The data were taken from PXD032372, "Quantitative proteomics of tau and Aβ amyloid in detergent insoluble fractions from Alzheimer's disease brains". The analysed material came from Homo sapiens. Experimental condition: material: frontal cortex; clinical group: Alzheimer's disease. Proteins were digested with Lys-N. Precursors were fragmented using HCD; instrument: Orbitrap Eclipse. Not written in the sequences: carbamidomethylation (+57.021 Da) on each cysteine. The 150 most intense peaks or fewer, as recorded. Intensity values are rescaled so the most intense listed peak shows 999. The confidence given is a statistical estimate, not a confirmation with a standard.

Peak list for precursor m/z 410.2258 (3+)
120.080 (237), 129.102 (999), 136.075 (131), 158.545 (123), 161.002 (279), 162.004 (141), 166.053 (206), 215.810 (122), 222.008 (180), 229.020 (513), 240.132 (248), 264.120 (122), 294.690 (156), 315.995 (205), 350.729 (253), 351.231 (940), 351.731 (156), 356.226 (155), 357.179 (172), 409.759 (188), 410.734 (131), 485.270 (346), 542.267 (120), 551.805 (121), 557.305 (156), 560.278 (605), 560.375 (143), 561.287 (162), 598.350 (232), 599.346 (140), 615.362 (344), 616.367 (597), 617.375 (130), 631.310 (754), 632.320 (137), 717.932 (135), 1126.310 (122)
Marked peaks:
560.28: y5
631.31: y6
356.23: b3
485.27: b4
598.35: b5
542.27: y5-18
240.13: b2-17
561.29: y5 iso1
Likeliest peptide: KQVEIAQREGA, probability 90%
PTMs: none
Molecular formula: C51H89N17O18
Calculated mass: 1227.6571 Da
Mass error: -1.3 ppm
Matched intensity: 26%
Backbone bonds with an ion: 4 of 10
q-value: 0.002
Protein: Argininosuccinate synthase (ASS1, P00966)
Protein positions: 101-111
Order not fixed by the main ion series: K1-V3, Q7-A11